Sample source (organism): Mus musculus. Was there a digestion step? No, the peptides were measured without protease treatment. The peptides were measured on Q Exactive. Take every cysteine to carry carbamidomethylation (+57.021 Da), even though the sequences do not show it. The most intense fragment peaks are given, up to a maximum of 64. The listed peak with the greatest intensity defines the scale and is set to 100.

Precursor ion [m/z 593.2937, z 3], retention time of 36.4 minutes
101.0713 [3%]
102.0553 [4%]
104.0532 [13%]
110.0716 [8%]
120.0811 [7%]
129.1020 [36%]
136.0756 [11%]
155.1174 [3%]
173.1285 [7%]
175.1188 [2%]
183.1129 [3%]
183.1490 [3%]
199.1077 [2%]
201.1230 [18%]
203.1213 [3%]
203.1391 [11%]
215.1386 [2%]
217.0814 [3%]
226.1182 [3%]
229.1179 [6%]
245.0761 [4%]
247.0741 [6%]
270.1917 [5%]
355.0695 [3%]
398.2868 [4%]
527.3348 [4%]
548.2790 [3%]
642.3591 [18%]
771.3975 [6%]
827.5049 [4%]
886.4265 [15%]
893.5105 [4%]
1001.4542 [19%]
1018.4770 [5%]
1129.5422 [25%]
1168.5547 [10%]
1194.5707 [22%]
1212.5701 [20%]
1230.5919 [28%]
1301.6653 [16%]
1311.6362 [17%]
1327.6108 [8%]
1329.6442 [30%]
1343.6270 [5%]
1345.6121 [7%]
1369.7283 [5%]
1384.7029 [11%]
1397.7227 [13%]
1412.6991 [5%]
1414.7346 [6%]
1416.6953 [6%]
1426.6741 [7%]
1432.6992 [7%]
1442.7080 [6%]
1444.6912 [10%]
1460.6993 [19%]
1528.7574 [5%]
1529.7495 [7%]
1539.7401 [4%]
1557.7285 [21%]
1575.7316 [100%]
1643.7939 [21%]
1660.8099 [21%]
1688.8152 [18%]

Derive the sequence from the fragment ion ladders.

In neutral form, the 3+ precursor at m/z 593.2937 has a mass of 1776.859 Da.

The b series goes from the N-terminus, and its starting value is a proton (1.007):
b2 270.1917: +269.1844 = a mass that would fit L/I + R
b3 398.2868: +128.0951 = K
b4 527.3348: +129.0480 = E
b5 642.3591: +115.0243 = D
b6 771.3975: +129.0384 = E
b7 886.4265: +115.0290 = D
b8 1001.4542: +115.0277 = D
b9 1129.5422: +128.0880 = K
b10 1230.5919: +101.0497 = T
b11 1329.6442: +99.0523 = V
b12 1460.6993: +131.0551 = M
b13 1575.7316: +115.0323 = D
b14 1688.8152: +113.0836 = L/I
Between the last b ion and the whole peptide (MH+ - H2O): 71.04 = A

What the steps support is [269.1844]KEDEDDKTVMDLA; they leave the rest open. L = Leu or Ile.

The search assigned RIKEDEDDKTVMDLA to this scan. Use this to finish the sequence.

The gap of 269.1844 is RI, calculated 269.185.
Total: 1776.856 Da calculated, 1776.859 Da from the precursor.

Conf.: secure
Fragment assignments:
| m/z | ion |
|---|---|
| 203.1391 | y2 |
| 548.2790 | y5 |
| 270.1917 | b2 |
| 398.2868 | b3 |
| 527.3348 | b4 |
| 642.3591 | b5 |
| 771.3975 | b6 |
| 886.4265 | b7 |
| 1001.4542 | b8 |
| 1129.5422 | b9 |
| 1230.5919 | b10 |
| 1329.6442 | b11 |
| 1460.6993 | b12 |
| 1575.7316 | b13 |
| 1688.8152 | b14 |
| 1212.5701 | b10-H2O |
| 1311.6362 | b11-H2O |
| 1442.7080 | b12-H2O |
| 1557.7285 | b13-H2O |
| 1301.6653 | a11 |
| 1660.8099 | a14 |
| 173.1285 | int. TV-CO |
| 183.1129 | int. TV-H2O |
| 201.1230 | int. TV |
| 217.0814 | int. ED-CO |
| 229.1179 | int. DL |
| 245.0761 | int. ED |
| 247.0741 | int. MD |
| 102.0553 | Imm-E |
| 104.0532 | Imm-M |